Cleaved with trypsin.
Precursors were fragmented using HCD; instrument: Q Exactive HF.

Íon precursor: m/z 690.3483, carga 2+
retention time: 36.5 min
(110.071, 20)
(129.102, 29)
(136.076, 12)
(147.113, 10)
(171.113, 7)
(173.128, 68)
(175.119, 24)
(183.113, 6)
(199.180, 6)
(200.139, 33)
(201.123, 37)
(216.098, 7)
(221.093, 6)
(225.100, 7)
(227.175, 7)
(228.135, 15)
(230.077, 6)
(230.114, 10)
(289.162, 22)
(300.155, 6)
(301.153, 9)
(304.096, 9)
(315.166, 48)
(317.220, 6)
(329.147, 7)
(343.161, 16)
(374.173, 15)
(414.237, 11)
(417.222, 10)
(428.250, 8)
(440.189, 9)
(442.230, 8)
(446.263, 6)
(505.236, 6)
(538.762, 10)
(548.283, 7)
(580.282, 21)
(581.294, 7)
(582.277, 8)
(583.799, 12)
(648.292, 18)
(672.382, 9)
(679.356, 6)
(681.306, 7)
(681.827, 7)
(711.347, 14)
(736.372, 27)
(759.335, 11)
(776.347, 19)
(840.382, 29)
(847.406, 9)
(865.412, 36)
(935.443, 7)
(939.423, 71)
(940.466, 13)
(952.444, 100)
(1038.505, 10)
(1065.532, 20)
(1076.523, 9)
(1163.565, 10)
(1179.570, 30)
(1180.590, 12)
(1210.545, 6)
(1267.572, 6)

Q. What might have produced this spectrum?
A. TVNLSEGVYNQR [secure, 99%]

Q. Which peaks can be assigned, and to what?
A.
immonium Y 136.076
a2 173.128
y1 175.119
b2-H2O 183.113
NL-CO internal 200.139
b2 201.123
NL internal 228.135
b3 315.166
VNLS internal 414.237
y3 417.222
b4 428.250
VYNQ internal 505.236
y4 580.282
y5 679.356
y6 736.372
y7-H2O 847.406
y7 865.412
y8 952.444
y9 1065.532
y10 1179.570

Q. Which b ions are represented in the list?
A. b2, b3 and b4.

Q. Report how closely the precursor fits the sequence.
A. Calculation gives m/z 690.3493, hence an error of -1.5 ppm.

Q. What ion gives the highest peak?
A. At m/z 952.444 the ion is y8, which denotes the last 8 residues (SEGVYNQR), charge 1+.

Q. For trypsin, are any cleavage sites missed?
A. None present.